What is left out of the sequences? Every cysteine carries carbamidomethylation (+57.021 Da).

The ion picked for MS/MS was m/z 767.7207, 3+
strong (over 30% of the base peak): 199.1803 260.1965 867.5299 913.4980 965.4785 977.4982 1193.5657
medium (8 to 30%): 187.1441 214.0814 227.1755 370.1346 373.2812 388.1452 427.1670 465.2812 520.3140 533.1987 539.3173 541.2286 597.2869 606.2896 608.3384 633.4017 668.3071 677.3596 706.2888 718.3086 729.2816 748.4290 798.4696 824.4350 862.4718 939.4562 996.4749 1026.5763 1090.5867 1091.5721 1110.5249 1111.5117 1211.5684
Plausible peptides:
- IITHPN(deam)FN(deam)GNTLDNDIM(ox)LIK | 0.99
PTMs: deamidation on N6, deamidation on N8 and oxidation on M17
Chemical formula: C101H161N25O34S
Precursor mass error: +1.9 ppm
Share of listed intensity explained: 73%
Neutral mass: 2300.140 Da
Residues whose order the peaks leave open: T3-H4, P5-N6, I19-K20
Fragment ions: y3(2+) (187.1441), a2 (199.1803), b2 (227.1755), y2 (260.1965), y3 (373.2812), N(deam)GNT internal (388.1452), b4 (465.2812), y4 (520.3140), b11-H2O(2+) (597.2869), b11(2+) (606.2896), y5 (633.4017), b6 (677.3596), y6 (748.4290), y7-CH4SO (798.4696), b7 (824.4350), y7 (862.4718), y8-CH4SO (913.4980), b8 (939.4562), y8 (977.4982), b9 (996.4749), y9-CH4SO (1026.5763), y9 (1090.5867), y9 isotope (1091.5721), b10 (1110.5249), b10 isotope (1111.5117), b11-H2O (1193.5657), b11 (1211.5684)

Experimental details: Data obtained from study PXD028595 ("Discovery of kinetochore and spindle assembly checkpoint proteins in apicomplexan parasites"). The analysed material came from Plasmodium berghei anka. The sample: strain: ANKA; extract: immunoprecipitation (on-bead digest). MS/MS acquired on Q Exactive HF.